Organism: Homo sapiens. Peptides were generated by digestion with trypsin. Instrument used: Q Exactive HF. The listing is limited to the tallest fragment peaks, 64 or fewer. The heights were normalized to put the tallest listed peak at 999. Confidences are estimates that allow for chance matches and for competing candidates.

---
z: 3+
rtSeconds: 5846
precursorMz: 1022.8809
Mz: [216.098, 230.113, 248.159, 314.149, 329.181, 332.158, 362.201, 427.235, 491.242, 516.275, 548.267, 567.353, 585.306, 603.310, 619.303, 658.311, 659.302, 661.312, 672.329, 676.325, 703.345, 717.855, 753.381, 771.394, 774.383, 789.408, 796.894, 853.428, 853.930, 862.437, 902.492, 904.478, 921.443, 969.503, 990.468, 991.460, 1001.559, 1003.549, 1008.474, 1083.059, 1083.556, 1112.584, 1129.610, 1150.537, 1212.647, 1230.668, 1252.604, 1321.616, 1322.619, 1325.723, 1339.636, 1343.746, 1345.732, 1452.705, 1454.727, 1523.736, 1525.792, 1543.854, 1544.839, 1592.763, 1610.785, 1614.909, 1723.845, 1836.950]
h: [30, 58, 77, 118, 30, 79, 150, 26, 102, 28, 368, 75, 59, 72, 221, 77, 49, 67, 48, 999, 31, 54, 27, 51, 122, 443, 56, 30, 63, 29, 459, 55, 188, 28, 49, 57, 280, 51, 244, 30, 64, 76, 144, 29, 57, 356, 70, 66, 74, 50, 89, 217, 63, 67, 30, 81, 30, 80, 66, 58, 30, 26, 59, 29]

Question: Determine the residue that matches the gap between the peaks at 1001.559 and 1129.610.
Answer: A difference of 128.051 is observed; it matches glutamine (Q), residue mass 128.059.

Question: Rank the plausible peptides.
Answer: KVETNMAFSPFSIASLLTQVLLGAGENTK
Chance of being right: 99%

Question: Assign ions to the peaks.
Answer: {"y2": 248.159, "y3": 362.201, "y4": 491.242, "y5": 548.267, "y6": 619.303, "y7": 676.325, "y8": 789.408, "y9": 902.492, "y10": 1001.559, "y11": 1129.610, "y12": 1230.668, "y13": 1343.746, "y15": 1543.854, "y16": 1614.909, "b6": 703.345, "b7": 774.383, "b8": 921.443, "b9": 1008.474, "b11": 1252.604, "b12": 1339.636, "b13": 1452.705, "b14": 1523.736, "b15": 1610.785, "b16": 1723.845, "b16^2": 862.437, "b17": 1836.950, "b18^2": 969.503, "b20^2": 1083.059, "y7-H2O": 658.311, "y7-NH3": 659.302, "y8-H2O": 771.394, "y11-NH3": 1112.584, "y12-H2O": 1212.647, "y13-H2O": 1325.723, "b9-H2O": 990.468, "b9-NH3": 991.460, "b12-H2O": 1321.616, "b12-NH3": 1322.619, "b12-H2O^2": 661.312, "b13-H2O^2": 717.855, "b14-H2O^2": 753.381, "b15-H2O": 1592.763, "b15-H2O^2": 796.894, "b16-H2O^2": 853.428, "b16-NH3^2": 853.930, "int. TN": 216.098, "int. TQ": 230.113, "int. FSP-H2O": 314.149, "int. TQV": 329.181, "int. FSP": 332.158, "int. PFSIAS": 603.310, "b20^2 13C": 1083.556}

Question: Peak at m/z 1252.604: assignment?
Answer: That's b11 at m/z 1252.604, in other words the first 11 residues (KVETNMAFSPF), charge 1+.

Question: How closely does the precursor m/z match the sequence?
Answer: The calculated value is m/z 1022.8775, and the resulting error is +3.3 ppm.

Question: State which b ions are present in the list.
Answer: b6, b7, b8, b9, b11, b12, b13, b14, b15, b16, b17, b18 and b20.